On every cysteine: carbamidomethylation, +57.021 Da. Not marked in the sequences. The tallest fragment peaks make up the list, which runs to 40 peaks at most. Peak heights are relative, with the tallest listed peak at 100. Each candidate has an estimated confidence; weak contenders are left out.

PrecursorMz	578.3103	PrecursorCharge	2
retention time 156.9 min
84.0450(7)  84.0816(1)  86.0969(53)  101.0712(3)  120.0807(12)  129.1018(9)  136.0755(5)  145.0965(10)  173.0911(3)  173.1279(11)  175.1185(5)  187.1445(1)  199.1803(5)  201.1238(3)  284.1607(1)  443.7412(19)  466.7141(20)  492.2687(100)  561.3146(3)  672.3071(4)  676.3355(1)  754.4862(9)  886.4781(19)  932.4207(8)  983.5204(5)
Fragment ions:
ion	m/z
y1 +R	175.1185
y4 +WSL	561.3146
y5 +D	676.3355
y7 +PL	886.4781
y7++	443.7412
y8 +P	983.5204
y8++	492.2687
b2 +TA	173.0911
a2	145.0965
SL-CO internal	173.1279
SL internal	201.1238
imm(L/I)	86.0969
Peptide matches:
#1 TAPPLDWSLR 99%
Modifications: none | Calculated mass: 1154.6084 Da | Precursor error: -2.0 ppm | Intensity explained: 73% | Bonds covered: 5 of 9 | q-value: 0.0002 | From protein: Lipoprotein (PP_0139, Q88RJ0) | Position in protein: 42-51 | Organism: Pseudomonas putida | Neutral mass: 1154.606 Da | Residues the ladder does not order: T1-A2, P4-L5, W7-L9

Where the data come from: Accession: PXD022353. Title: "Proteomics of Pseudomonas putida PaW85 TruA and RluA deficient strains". Source species: Pseudomonas putida KT2440. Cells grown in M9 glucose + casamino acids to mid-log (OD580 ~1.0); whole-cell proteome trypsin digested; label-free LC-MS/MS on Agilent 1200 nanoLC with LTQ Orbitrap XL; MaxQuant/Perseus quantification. Recorded for this sample: strain: PaW85 (KT2440 isogenic); material: whole cells; genotype: wild type; medium: M9 glucose + casamino acids; time: mid-log phase. The digest was prepared with trypsin. Instrument | LTQ Orbitrap XL.